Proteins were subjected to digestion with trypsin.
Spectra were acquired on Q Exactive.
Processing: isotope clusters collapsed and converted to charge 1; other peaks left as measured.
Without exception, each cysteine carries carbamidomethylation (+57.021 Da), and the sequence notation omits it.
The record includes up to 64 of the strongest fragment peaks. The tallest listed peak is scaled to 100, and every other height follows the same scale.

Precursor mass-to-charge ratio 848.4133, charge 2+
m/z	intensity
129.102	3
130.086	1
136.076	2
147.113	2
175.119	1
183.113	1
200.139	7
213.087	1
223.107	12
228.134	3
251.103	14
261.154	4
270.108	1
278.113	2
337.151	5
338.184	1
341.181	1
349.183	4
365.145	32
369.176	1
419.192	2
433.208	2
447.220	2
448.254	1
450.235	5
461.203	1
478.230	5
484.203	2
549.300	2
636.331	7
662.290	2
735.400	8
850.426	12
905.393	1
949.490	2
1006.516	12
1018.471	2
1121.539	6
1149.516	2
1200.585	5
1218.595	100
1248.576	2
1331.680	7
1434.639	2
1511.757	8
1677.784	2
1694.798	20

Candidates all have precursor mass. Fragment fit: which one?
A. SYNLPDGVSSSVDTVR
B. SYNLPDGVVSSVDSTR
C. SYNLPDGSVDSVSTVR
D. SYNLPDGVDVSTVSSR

Result: D, SYNLPDGVDVSTVSSR. Ion matches (b and y): 10 for A, 10 for B, 9 for C and 16 for D.

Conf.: 0.99
Explained peaks: 136.076 (Y immonium), 175.119 (y1), 200.139 (int. NL-CO), 213.087 (int. PD), 223.107 (a2), 228.134 (int. NL), 251.103 (b2), 270.108 (int. PDG), 278.113 (int. YN), 337.151 (a3), 349.183 (y3), 365.145 (b3), 369.176 (int. PDGV), 448.254 (y4), 450.235 (a4), 461.203 (b4-NH3), 478.230 (b4), 484.203 (int. PDGVD), 549.300 (y5), 636.331 (y6), 735.400 (y7), 850.426 (y8), 949.490 (y9), 1006.516 (y10), 1121.539 (y11), 1200.585 (y12-H2O), 1218.595 (y12), 1248.576 (b12), 1331.680 (y13)